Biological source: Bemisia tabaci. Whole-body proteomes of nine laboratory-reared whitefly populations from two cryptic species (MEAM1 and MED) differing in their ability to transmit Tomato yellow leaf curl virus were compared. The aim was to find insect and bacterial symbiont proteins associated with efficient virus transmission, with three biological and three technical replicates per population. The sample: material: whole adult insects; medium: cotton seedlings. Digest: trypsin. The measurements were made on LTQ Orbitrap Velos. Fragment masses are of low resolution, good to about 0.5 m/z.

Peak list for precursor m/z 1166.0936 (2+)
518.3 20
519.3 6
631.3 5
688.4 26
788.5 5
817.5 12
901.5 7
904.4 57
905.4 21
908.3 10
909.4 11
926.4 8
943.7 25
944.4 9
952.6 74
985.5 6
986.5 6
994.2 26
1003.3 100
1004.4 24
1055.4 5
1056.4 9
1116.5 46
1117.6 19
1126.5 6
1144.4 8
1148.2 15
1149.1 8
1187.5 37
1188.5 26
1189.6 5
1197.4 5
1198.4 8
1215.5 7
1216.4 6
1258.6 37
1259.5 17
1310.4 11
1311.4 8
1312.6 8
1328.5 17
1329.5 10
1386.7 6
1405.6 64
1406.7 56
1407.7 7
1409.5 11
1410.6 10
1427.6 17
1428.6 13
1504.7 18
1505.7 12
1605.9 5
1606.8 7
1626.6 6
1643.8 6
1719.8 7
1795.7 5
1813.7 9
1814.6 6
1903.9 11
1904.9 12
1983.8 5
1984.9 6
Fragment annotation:
518.3 → y5
631.3 → y6
688.4 → y7
904.4 → y9
1003.3 → y10
1116.5 → y11
1187.5 → y12
1258.6 → y13
1405.6 → y14
1504.7 → y15
1605.9 → y16
1719.8 → y17
1903.9 → y19
952.6 → y19²⁺
926.4 → b8
1144.4 → b10
1215.5 → b11
1328.5 → b12
1427.6 → b13
1643.8 → b15
1813.7 → b17
1983.8 → b19
908.3 → b8-H2O
1055.4 → b9-H2O
1056.4 → b9-NH3
1126.5 → b10-H2O
1197.4 → b11-H2O
1198.4 → b11-NH3
1310.4 → b12-H2O
1409.5 → b13-H2O
1626.6 → b15-NH3
1795.7 → b17-H2O
519.3 → y5 M+1
905.4 → y9 M+1
1004.4 → y10 M+1
1117.6 → y11 M+1
1188.5 → y12 M+1
1216.4 → b11 M+1
1259.5 → y13 M+1
1311.4 → b12-H2O M+1
1329.5 → b12 M+1
1406.7 → y14 M+1
1410.6 → b13-H2O M+1
1428.6 → b13 M+1
1505.7 → y15 M+1
1814.6 → b17 M+1
1904.9 → y19 M+1
1984.9 → b19 M+1
Candidate sequences:
1. YYTPSNTVFAAIVSEGIGLNSK (0.99)
Explained intensity: 85%; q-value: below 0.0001; Source protein: Uncharacterized protein (BEMITA_LOCUS8091, A0A9P0AEW0); Residues: 253-274